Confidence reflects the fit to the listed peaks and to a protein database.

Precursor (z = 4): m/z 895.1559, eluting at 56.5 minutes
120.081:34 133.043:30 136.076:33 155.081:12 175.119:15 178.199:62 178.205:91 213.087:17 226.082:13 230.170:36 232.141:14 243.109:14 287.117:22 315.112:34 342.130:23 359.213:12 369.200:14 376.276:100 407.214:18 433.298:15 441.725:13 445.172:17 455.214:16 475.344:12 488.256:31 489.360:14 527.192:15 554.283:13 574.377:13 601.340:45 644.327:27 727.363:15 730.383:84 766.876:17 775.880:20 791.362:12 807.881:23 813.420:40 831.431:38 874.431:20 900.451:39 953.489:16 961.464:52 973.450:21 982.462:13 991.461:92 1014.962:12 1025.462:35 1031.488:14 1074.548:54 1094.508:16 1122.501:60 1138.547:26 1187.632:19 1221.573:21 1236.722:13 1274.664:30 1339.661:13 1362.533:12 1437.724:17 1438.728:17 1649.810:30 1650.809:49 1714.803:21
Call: (+229.16)-EELETC(+57.02)MVNQSPGC(+57.02)PDYSILSFM(+15.99)GAFHGR (very strong)
PTMs: a TMT 6/10/11-plex tag on the N-terminus, carbamidomethylation on C6, carbamidomethylation on C14 and oxidation on M23; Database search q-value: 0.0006; Organism: Mus musculus; Residues the ladder does not order: N9-I19, S21-F22, G24-F26
Peaks accounted for: imm(F) = 120.081, imm(C(cam)) = 133.043, imm(Y) = 136.076, y1 = 175.119, whole tag = 230.170, y2 = 232.141, internal PGC(+57.02) = 315.112, b1 = 359.213, y3 = 369.200, b2 = 488.256, internal PGC(+57.02)PD = 527.192, b3 = 601.340, y6 = 644.327, y7-CH4SO = 727.363, b4 = 730.383, y7 = 791.362, b5-H2O = 813.420, b5 = 831.431, y8-CH4SO = 874.431, y9-CH4SO = 961.464, b6-H2O = 973.450, b6 = 991.461, y9 = 1025.462, y10-CH4SO = 1074.548, a7 = 1094.508, b7 = 1122.501, y10 = 1138.547, y11-CH4SO = 1187.632, b8 = 1221.573, y12-CH4SO = 1274.664, y13-CH4SO = 1437.724, y13-CH4SO 13C = 1438.728, y15-CH4SO = 1649.810, y15-CH4SO 13C = 1650.809

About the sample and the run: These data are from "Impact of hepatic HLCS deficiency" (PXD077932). The origin of the sample is Mus musculus. Conditions of this sample: run type: fraction series; material: liver; genotype: Hlcs floxed; time: 24 h fasted; tmt mix: eGFP-injected control and iCre-injected Hlcs liver knockout; fraction: 1. The peptides result from digestion with trypsin. Setup: Orbitrap Fusion Lumos, HCD.